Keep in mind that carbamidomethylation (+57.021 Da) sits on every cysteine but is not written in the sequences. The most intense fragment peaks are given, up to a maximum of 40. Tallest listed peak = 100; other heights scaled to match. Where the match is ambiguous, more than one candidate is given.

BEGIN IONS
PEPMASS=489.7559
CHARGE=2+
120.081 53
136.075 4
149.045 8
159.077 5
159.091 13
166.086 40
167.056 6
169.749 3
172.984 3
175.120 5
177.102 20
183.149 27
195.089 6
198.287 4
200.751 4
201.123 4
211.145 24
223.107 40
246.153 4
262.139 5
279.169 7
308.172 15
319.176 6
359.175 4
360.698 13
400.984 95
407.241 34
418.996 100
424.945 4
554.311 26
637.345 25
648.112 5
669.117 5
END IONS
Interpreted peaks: 120.081: imm F; 166.086: y1; 223.107: y2; 407.241: b4; 554.311: b5; 637.345: b6-H2O; 308.172: b3; 319.176: b6-H2O^2+; 195.089: b2
Peptide call: HGLVFTTGF, 99%
PTMs: none | Mass error: +0.2 ppm | Share of listed intensity explained: 40% | Backbone bonds with an ion: 6 of 8

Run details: The study's record names Spodoptera frugiperda and Trichoplusia ni. Protease used: trypsin. Peaks come from MaxQuant's processed lists, in which most multiply charged fragments are given as 1+.